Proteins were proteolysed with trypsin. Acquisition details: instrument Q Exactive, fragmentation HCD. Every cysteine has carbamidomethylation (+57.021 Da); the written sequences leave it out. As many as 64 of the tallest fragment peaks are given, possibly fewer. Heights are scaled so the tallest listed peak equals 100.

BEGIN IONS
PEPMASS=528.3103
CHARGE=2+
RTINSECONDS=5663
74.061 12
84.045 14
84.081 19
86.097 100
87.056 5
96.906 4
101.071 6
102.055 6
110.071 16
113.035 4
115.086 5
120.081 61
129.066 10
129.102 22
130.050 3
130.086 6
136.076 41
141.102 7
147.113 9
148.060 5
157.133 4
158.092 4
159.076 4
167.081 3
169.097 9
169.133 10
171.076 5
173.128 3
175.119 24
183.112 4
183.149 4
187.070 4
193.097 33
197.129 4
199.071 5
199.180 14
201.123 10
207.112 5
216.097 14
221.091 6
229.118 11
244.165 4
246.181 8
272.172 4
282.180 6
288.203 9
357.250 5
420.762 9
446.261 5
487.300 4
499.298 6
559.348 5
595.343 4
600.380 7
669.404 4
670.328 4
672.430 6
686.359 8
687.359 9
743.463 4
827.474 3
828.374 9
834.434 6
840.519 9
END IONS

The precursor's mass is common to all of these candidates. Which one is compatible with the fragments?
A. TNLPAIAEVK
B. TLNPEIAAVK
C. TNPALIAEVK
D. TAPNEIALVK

C
Matched b and y ions stand at 7 for A, 2 for B, 9 for C and 3 for D.

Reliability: confident
Interpreted peaks:
mz,ion
147.113,y1
246.181,y2
446.261,y4
559.348,y5
672.430,y6
743.463,y7
840.519,y8
420.762,y8(2+)
216.097,b2
129.102,y1-18
130.086,y1-17
199.071,b2-17
74.061,a1
282.180,int PAL
595.343,int PALIAE
84.045,imm E-18
84.081,imm K-17
86.097,imm L/I
87.056,imm N
102.055,imm E